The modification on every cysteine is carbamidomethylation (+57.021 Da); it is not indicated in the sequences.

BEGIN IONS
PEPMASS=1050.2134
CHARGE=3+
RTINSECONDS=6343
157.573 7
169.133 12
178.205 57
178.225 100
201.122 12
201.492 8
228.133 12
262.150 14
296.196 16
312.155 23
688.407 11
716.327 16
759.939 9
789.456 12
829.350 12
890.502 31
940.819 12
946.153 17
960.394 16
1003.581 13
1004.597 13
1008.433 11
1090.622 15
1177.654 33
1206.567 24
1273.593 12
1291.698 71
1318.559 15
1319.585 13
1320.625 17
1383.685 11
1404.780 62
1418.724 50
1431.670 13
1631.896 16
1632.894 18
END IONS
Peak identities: {"b2": 201.12, "y2": 262.15, "b3-H2O": 296.20, "PVD internal": 312.16, "y5": 688.41, "y6": 789.46, "y7": 890.50, "y8": 1003.58, "y9": 1090.62, "y10": 1177.65, "b12": 1273.59, "y11": 1291.70, "y12": 1404.78, "y14": 1631.90, "y14+i": 1632.89}
Likeliest peptide: ISIPVDISDSDMMLNIINSSITTK[GG]AISR
P(correct): 90%
Modified residues: a diglycine remnant of ubiquitin on K24 | Molecular formula: C133H230N36O47S2 | Theoretical neutral mass: 3147.6156 Da | Error: +0.9 ppm | Bonds covered: 12 of 27 | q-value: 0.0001 | From protein: T-complex protein 1 subunit gamma (CCT3, P49368) | Species: Homo sapiens | Observed mass: 3147.618 Da

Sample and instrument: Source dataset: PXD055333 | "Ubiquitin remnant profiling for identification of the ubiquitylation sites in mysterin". The sample was taken from Homo sapiens. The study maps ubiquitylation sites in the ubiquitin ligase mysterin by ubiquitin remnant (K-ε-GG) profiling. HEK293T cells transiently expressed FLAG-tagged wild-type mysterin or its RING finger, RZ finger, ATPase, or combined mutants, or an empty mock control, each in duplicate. The sample: strain: HEK293T; material: cells; genotype: mysterin RING finger and RZ finger mutant (H4014N/H4509A) overexpression; extract: K-ε-GG ubiquitin remnant peptide enrichment. The proteins were cleaved with trypsin. Spectra from Orbitrap Fusion Lumos, fragmentation method HCD.